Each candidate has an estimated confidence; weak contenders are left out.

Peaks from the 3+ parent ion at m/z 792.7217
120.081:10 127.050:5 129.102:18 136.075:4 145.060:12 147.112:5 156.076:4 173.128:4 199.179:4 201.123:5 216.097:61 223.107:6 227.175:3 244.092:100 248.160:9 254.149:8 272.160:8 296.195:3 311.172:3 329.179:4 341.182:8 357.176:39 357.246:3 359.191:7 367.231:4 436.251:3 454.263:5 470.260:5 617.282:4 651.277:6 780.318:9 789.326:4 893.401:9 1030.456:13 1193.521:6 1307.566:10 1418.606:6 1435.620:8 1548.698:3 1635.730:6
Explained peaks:
- 147.112: y1
- 248.160: y2
- 651.277: y5
- 780.318: y6
- 893.401: y7
- 1030.456: y8
- 1193.521: y9
- 1307.566: y10
- 1435.620: y11
- 1548.698: y12
- 1635.730: y13
- 244.092: b2
- 357.176: b3
- 470.260: b4
- 129.102: y1-H2O
- 359.191: y3-H2O
- 1418.606: y11-NH3
- 145.060: a1
- 216.097: a2
- 329.179: a3
- 173.128: internal LS-CO
- 199.179: internal LL-CO
- 201.123: internal LS
- 227.175: internal LL
- 254.149: internal LSA-H2O
- 272.160: internal LSA
- 136.075: immonium Y
Best match: [Carbamidomethyl]-DALLSALSIQNYHLEC[Carbamidomethyl]NETK
Match confidence: 0.75
Other candidates: none
Neutral mass: 2375.143 Da

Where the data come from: Species: Homo sapiens. The proteins underwent trypsin digestion. Acquisition: HCD on Orbitrap Exploris 480.